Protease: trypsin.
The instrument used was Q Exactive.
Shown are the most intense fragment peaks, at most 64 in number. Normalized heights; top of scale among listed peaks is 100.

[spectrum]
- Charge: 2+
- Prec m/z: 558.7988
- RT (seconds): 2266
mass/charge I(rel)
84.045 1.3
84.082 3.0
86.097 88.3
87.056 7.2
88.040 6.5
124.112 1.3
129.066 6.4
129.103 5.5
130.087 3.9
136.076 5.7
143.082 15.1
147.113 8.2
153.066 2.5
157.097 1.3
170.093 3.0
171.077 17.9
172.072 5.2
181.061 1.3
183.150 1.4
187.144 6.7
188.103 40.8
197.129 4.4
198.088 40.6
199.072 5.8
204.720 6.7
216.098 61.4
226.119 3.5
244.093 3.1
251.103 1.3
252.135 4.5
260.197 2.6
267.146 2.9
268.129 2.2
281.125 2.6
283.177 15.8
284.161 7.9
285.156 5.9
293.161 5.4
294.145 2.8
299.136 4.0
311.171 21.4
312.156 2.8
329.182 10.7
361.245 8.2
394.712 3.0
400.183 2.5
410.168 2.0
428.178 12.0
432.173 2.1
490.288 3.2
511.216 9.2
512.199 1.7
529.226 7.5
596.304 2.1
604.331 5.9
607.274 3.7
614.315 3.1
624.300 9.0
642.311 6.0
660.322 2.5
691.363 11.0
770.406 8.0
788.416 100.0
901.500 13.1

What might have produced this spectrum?
  NTLPSNETLK: 99%

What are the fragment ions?
84.05 (imm(E-18)); 84.08 (imm(K-17)); 86.10 (imm(L/I)); 87.06 (a1); 129.10 (y1-18); 130.09 (y1-17); 147.11 (y1); 188.10 (a2); 198.09 (b2-18); 199.07 (b2-17); 216.10 (b2); 244.09 (int(NE)); 260.20 (y2); 281.13 (int(PSN-18)); 299.14 (int(PSN)); 311.17 (b3-18); 312.16 (b3-17); 329.18 (b3); 361.25 (y3); 394.71 (y7^2); 428.18 (int(PSNE)); 432.17 (int(SNET)); 490.29 (y4); 529.23 (int(PSNET)); 604.33 (y5); 642.31 (int(PSNETL)); 691.36 (y6); 770.41 (y7-18); 788.42 (y7); 901.50 (y8)

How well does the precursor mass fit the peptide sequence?
With a calculated m/z of 558.7984, the error comes to +0.7 ppm.